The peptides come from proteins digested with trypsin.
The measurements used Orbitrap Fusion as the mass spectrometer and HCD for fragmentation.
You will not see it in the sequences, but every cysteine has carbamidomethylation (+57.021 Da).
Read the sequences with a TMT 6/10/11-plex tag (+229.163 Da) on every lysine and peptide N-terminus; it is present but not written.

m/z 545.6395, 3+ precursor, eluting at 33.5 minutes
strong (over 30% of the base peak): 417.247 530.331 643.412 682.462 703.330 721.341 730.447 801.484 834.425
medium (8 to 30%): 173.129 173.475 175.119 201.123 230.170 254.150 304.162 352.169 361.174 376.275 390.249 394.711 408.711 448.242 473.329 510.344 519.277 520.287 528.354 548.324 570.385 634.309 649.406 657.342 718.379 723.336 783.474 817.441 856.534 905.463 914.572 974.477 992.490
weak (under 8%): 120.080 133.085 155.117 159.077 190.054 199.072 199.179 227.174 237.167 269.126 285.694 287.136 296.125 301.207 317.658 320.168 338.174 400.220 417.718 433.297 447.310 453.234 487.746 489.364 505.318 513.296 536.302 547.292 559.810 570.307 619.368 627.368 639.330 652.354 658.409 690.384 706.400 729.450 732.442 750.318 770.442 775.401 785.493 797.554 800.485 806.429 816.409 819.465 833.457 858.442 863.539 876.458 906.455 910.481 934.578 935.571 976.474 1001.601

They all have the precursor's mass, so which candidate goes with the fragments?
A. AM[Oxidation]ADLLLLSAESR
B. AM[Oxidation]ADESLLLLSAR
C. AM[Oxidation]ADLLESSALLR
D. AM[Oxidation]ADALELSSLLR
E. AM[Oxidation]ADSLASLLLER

The answer is AM[Oxidation]ADSLASLLLER, option E.

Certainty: almost certain
Annotated peaks:
175.119 → y1
304.162 → y2
417.247 → y3
530.331 → y4
643.412 → y5
730.447 → y6
801.484 → y7
914.572 → y8
1001.601 → y9
301.207 → b1
448.242 → b2
519.277 → b3
634.309 → b4
721.341 → b5
834.425 → b6
905.463 → b7
992.490 → b8
287.136 → y2-NH3
400.220 → y3-NH3
783.474 → y7-H2O
570.307 → b4-CH4SO
657.342 → b5-CH4SO
703.330 → b5-H2O
816.409 → b6-H2O
974.477 → b8-H2O
806.429 → a6
159.077 → AS internal
173.129 → SL-CO internal
199.179 → LL-CO internal
201.123 → SL internal
227.174 → LL internal
230.170 → tag ion